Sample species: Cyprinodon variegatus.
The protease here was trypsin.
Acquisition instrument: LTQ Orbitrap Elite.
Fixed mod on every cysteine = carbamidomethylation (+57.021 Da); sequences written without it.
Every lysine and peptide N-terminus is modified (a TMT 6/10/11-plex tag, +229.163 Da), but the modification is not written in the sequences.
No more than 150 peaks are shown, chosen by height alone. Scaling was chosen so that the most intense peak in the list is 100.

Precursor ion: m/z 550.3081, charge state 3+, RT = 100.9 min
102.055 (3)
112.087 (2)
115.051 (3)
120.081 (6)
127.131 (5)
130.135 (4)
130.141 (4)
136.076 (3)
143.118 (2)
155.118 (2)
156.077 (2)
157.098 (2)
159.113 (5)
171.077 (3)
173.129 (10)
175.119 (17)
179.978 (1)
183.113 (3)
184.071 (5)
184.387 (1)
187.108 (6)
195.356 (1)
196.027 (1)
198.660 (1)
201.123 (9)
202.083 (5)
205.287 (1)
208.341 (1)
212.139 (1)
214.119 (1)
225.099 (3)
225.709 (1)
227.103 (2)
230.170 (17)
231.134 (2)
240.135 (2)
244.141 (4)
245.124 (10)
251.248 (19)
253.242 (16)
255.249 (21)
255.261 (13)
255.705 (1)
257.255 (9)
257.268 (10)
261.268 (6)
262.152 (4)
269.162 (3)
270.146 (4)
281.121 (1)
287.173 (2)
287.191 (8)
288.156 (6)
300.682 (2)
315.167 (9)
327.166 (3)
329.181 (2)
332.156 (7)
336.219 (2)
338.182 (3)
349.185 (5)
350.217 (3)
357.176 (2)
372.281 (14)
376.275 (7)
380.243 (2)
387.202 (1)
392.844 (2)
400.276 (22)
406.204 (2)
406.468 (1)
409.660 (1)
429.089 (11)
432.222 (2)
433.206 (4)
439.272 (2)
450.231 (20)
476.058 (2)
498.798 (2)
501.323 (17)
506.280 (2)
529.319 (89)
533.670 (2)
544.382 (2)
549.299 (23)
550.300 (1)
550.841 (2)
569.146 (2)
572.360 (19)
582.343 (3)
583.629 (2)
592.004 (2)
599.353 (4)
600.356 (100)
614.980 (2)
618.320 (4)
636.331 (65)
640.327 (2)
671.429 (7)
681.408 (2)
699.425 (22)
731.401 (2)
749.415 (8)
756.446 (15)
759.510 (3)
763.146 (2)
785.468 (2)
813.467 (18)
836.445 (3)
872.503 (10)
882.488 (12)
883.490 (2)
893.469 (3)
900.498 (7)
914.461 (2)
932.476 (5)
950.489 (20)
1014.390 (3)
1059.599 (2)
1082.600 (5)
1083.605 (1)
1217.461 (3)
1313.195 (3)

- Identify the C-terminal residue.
  Arginine, i.e. R.

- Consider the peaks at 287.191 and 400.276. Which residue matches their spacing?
  Observed 113.085, residue mass 113.084, matched to leucine or isoleucine (L/I).

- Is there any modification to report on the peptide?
  Modifications to report: none.

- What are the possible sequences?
  GIEAVGGSLSVTSSR (confident, 99%)

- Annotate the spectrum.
  175.119 (y(1)+), 262.152 (y(2)+), 349.185 (y(3)+), 450.231 (y(4)+), 636.331 (y(6)+), 749.415 (y(7)+), 836.445 (y(8)+), 893.469 (y(9)+), 950.489 (y(10)+), 287.191 (b(1)+), 400.276 (b(2)+), 529.319 (b(3)+), 600.356 (b(4)+), 699.425 (b(5)+), 756.446 (b(6)+), 813.467 (b(7)+), 900.498 (b(8)+), 244.141 (y(2)-H2O+), 245.124 (y(2)-NH3+), 332.156 (y(3)-NH3+), 432.222 (y(4)-H2O+), 433.206 (y(4)-NH3+), 618.320 (y(6)-H2O+), 731.401 (y(7)-H2O+), 932.476 (y(10)-H2O+), 582.343 (b(4)-H2O+), 681.408 (b(5)-H2O+), 882.488 (b(8)-H2O+), 1082.600 (b(10)-H2O+), 372.281 (a(2)+), 501.323 (a(3)+), 572.360 (a(4)+), 671.429 (a(5)+), 785.468 (a(7)+), 872.503 (a(8)+), 115.051 (int. GG), 157.098 (int. VG), 159.113 (int. SV-CO), 173.129 (int. SL-CO), 183.113 (int. SL-H2O), 184.071 (int. GGS-H2O), 187.108 (int. SV), 201.123 (int. SL), 202.083 (int. GGS), 214.119 (int. VGG), 270.146 (int. SLS-H2O), 288.156 (int. SLS), 315.167 (int. GGSL), 357.176 (int. EAVG), 102.055 (imm. E), 112.087 (imm. R-NH3), 230.170 (tag ion), 127.131 (tag reporter), 130.135 (tag reporter), 130.141 (tag reporter), 883.490 (b(8)-H2O+ isotope), 1083.605 (b(10)-H2O+ isotope)

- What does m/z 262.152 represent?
  The annotation at m/z 262.152 is y(2)+, which stands for the last 2 residues (SR), charge 1+.